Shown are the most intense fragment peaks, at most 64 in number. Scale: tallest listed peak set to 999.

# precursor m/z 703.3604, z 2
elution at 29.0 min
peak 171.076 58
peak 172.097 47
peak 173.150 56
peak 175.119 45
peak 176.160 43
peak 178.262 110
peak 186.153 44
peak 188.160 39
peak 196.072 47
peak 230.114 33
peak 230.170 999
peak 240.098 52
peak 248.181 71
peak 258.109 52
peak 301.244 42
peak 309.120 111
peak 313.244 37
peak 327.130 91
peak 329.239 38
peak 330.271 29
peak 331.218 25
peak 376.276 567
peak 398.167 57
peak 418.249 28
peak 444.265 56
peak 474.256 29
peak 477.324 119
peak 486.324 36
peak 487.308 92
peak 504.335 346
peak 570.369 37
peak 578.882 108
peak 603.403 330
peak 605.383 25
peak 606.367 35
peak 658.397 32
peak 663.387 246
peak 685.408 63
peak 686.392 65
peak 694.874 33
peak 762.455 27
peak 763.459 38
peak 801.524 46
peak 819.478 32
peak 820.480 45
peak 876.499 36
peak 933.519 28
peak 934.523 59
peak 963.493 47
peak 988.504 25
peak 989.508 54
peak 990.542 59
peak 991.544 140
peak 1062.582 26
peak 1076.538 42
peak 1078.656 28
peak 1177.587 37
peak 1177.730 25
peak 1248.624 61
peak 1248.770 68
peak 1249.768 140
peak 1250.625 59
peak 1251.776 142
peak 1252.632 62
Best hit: [Acetyl]-AGSSAGGGGVGETK[TMT6plex]
Probability: 99%
PTMs: acetylation on the N-terminus and a TMT 6/10/11-plex tag on K14
Formula: C54[13C]4H97N16[15N]O23
Monoisotopic mass: 1404.7048 Da
Precursor mass error: +1.0 ppm
Intensity explained: 44%
Protein's organism: Cricetulus griseus
Peak annotations:
* 171.08 = b2+
* 230.11 = a3+
* 230.17 = intact tag
* 240.10 = b3-H2O+
* 258.11 = b3+
* 327.13 = b4-H2O+
* 376.28 = y1+
* 398.17 = b5-H2O+
* 477.32 = y2+
* 606.37 = y3+
* 663.39 = y4+
* 762.46 = y5+
* 819.48 = y6+
* 876.50 = y7+
* 933.52 = y8+
* 990.54 = y9+

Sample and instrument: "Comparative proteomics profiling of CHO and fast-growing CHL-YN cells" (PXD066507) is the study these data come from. Sample species: Cricetulus griseus. Conditions of this sample: tmt channels: CHO-K1-IgG cells, CHL-YN-IgG cells, lung tissue (triplicates); fraction: 12. The proteins were cleaved with trypsin. Instrument: Orbitrap Fusion Lumos; fragmentation: HCD.